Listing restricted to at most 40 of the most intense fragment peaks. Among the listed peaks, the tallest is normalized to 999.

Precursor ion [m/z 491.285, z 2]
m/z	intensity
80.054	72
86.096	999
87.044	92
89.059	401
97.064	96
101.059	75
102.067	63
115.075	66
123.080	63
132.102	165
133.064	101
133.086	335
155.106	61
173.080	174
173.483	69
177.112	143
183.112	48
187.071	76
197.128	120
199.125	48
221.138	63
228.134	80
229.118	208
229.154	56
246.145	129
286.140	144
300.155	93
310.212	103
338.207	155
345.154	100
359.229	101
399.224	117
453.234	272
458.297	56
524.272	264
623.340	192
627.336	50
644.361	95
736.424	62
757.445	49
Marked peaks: immonium L/I at 86.096 | y1 at 132.102 | internal DA at 187.071 | a2 at 197.128 | y2-18 at 228.134 | y2-17 at 229.118 | y2 at 246.145 | internal DAV at 286.140 | internal IDA at 300.155 | a3 at 310.212 | b3 at 338.207 | y3 at 359.229 | internal IDAV at 399.224 | b4 at 453.234 | y4 at 458.297 | b5 at 524.272 | b6 at 623.340 | y6-17 at 627.336 | y6 at 644.361 | b7 at 736.424 | y7 at 757.445
Peptide: [Gln->pyro-Glu]-QLIDAVLNL
Confidence in the match: 99%
Close rivals: n/a
Modified residues: cyclisation to pyroglutamate on the N-terminus | Elemental formula: C45H76N10O14 | Share of listed intensity explained: 62% | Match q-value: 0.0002 | Protein: Integrator complex subunit 1 (INTS1, Q8N201) | Location: 700-708 | Organism: Homo sapiens | Order not fixed by the main ion series: Q1-L2

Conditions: The sample was taken from Homo sapiens. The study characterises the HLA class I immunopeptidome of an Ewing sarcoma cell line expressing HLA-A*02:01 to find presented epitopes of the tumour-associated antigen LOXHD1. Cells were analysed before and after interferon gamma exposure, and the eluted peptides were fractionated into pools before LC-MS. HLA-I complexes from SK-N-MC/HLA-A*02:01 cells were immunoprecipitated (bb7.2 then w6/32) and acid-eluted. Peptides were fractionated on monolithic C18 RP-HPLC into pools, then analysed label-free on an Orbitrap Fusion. Sample conditions: run type: fraction series; strain: SK-N-MC expressing HLA-A*02:01; material: cells; health: Ewing sarcoma; treatment: interferon gamma; dose: 100 IU/mL; time: 24 h; extract: HLA class I peptides (bb7.2 immunoprecipitation); fraction: 6. The peptides under study were measured in the absence of a protease digestion step. The spectra come from Orbitrap Fusion, and fragmentation was by HCD.